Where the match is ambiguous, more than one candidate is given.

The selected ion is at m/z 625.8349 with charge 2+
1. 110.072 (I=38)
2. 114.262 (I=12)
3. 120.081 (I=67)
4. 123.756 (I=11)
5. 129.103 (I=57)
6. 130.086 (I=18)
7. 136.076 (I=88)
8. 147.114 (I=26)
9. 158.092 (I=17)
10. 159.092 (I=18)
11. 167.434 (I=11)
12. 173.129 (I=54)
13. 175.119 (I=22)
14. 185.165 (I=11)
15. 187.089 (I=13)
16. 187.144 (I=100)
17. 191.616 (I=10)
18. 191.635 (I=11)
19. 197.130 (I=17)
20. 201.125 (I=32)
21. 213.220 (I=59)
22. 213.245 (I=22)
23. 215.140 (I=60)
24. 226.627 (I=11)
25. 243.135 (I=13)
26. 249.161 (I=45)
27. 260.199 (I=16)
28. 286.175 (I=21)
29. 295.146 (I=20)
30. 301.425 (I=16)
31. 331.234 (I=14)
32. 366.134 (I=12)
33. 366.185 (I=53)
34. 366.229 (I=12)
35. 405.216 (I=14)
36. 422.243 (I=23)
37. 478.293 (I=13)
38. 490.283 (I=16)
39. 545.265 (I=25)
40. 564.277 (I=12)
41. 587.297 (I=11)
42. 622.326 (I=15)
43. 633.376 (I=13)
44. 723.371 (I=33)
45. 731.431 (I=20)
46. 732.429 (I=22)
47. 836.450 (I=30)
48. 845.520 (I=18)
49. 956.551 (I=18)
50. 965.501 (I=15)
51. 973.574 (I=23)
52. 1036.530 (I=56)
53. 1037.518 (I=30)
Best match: TLAEITAEFQK, 99%
Mods: none
Molecular formula: C56H91N13O19
Precursor mass error: -0.1 ppm
Share of listed intensity explained: 39%
Bond coverage: 7 of 10
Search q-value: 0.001
Protein: Solute carrier family 2, facilitated glucose transporter member 5 (LOC100331510, A0A8M1RKJ3)
Protein positions: 515-525
Species: Danio rerio
Measured neutral mass: 1249.655 Da
Marked peaks: 120.081 (imm(F)) | 129.103 (y1-18) | 130.086 (y1-17) | 147.114 (y1) | 187.144 (a2) | 197.130 (b2-18) | 215.140 (b2) | 286.175 (b3) | 405.216 (y3-17) | 422.243 (y3) | 622.326 (y5) | 723.371 (y6) | 836.450 (y7) | 965.501 (y8) | 1036.530 (y9)

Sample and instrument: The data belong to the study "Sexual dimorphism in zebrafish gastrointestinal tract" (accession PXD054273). Sample origin: Danio rerio. Digested with trypsin. These are HCD spectra acquired on Q Exactive HF.